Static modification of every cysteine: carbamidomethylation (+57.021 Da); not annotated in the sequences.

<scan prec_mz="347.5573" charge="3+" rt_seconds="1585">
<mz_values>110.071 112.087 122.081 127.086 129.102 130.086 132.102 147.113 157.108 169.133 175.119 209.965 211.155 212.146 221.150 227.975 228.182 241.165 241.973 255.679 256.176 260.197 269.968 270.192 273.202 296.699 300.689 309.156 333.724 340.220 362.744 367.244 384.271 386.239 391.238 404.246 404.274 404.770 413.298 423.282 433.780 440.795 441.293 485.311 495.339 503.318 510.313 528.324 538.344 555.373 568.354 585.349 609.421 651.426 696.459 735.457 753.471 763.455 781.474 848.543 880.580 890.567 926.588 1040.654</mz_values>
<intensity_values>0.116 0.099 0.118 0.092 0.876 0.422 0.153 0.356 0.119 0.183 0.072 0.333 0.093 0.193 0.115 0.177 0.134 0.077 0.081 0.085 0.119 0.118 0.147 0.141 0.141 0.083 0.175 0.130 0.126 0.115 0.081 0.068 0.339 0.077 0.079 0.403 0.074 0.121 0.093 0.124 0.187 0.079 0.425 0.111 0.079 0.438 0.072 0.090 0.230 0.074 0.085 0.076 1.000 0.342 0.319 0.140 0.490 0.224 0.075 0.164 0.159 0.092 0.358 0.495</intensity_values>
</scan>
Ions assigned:
* 147.113 = y1
* 260.197 = y2
* 404.246 = y4
* 503.318 = y5
* 300.689 = y6²⁺
* 256.176 = b2
* 384.271 = b3
* 441.293 = b4
* 221.150 = b4²⁺
* 538.344 = b5
* 781.474 = b8
* 391.238 = b8²⁺
* 129.102 = y1-H2O
* 130.086 = y1-NH3
* 386.239 = y4-H2O
* 485.311 = y5-H2O
* 433.780 = y9-H2O²⁺
* 367.244 = b3-NH3
* 423.282 = b4-H2O
* 212.146 = b4-H2O²⁺
* 763.455 = b8-H2O
* 228.182 = a2
* 413.298 = a4
* 753.471 = a8
* 1040.654 = p
* 112.087 = imm. R-NH3
Interpretation: RVKGPVGSLK 99%
Precursor mass error: -0.1 ppm; Matched intensity: 52%; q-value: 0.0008; Protein's organism: Homo sapiens; Neutral mass: 1039.650 Da; Order not fixed by the main ion series: R1-V2, G7-S8

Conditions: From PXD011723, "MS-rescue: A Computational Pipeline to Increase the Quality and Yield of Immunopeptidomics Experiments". The sample material stems from Homo sapiens. Peptides analyzed as is, no protease digest. Acquisition was done on Orbitrap Fusion Lumos.